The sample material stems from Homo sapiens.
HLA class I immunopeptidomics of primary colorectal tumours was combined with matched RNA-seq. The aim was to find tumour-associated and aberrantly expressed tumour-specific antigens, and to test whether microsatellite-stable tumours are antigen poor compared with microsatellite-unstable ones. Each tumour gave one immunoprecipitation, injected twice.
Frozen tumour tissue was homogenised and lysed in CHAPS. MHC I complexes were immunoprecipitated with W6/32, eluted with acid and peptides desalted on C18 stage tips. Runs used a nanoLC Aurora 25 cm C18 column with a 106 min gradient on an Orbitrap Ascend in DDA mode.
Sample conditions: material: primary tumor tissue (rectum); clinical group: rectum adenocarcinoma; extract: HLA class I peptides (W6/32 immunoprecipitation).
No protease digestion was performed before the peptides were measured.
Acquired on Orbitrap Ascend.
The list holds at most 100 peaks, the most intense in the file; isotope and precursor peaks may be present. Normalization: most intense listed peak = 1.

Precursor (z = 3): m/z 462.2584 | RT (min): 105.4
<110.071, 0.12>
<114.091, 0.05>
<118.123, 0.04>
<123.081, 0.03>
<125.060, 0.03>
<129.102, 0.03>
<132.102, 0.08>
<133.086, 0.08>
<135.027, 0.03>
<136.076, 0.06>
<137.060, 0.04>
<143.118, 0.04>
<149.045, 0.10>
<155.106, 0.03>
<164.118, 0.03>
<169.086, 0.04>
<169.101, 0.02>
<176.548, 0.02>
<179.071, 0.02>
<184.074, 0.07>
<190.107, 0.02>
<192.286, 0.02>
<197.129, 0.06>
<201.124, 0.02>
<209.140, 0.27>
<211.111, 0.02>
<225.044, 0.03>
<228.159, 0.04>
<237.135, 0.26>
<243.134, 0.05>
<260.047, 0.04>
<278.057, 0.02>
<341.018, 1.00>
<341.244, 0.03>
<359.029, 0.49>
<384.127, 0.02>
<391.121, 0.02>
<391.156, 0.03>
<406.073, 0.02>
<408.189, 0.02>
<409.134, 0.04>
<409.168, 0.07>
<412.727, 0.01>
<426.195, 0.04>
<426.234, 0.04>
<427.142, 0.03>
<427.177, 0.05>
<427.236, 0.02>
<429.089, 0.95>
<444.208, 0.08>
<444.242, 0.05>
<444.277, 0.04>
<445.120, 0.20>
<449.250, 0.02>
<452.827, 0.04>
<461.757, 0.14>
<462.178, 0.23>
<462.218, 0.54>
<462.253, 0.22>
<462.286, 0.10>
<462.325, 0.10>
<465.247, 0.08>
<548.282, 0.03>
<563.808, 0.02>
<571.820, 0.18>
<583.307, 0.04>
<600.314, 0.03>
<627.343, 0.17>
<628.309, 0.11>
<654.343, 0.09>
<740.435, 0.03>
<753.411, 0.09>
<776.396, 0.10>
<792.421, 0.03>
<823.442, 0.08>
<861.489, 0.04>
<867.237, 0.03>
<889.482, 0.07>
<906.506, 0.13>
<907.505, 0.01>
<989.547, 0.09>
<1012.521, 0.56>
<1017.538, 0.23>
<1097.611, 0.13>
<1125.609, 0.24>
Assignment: HVIDYIRDLQL
Match confidence: 99%
Not ruled out: none close
Modifications: none
Matched intensity: 26%
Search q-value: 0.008
From protein: DNA-binding protein inhibitor ID-1 (ID1, P41134)
Location: 97-107
Species: Homo sapiens
Explained peaks: H immonium = 110.071, y1-H2O = 114.091, y1 = 132.102, Y immonium = 136.076, a2 = 209.140, b2 = 237.135, y2-NH3 = 243.134, b7 2+ = 449.250, b4 = 465.247, int. DYIR = 548.282, a5 = 600.314, b5 = 628.309, y6-NH3 = 740.435, b8 = 1012.521, y8-H2O = 1017.538, a9 = 1097.611, b9 = 1125.609